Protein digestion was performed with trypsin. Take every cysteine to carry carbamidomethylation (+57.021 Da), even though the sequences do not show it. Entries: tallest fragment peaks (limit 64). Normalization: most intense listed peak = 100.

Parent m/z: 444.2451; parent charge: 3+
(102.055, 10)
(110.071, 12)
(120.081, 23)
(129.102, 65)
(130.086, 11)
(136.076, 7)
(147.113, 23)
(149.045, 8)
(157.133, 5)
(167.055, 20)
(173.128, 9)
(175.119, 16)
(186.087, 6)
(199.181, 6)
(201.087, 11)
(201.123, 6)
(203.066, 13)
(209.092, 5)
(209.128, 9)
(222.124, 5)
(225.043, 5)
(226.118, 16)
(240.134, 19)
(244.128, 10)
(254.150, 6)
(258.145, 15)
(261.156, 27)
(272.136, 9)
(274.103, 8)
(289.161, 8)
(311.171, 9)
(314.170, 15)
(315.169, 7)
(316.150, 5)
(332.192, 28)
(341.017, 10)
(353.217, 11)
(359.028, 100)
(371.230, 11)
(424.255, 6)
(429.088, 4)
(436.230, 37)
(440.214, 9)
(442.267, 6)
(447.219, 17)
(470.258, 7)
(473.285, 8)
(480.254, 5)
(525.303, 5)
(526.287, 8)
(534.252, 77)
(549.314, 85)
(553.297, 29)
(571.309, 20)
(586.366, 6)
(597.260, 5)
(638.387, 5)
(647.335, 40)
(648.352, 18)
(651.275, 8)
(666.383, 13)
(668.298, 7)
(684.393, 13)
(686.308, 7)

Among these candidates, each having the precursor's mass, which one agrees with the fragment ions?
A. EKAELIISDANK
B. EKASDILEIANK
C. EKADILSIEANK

Chosen: A (EKAELIISDANK).

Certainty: confident
Peak labels: 102.055 is a1 | 129.102 is y1-H2O | 130.086 is y1-NH3 | 147.113 is y1 | 240.134 is b2-H2O | 244.128 is y2-NH3 | 258.145 is b2 | 261.156 is y2 | 274.103 is internal SDA | 311.171 is b3-H2O | 314.170 is internal AEL | 315.169 is y3-NH3 | 316.150 is internal ISD | 332.192 is y3 | 440.214 is b4-H2O | 442.267 is internal KAEL | 447.219 is y4 | 534.252 is y5 | 553.297 is b5-H2O | 571.309 is b5 | 647.335 is y6 | 666.383 is b6-H2O | 684.393 is b6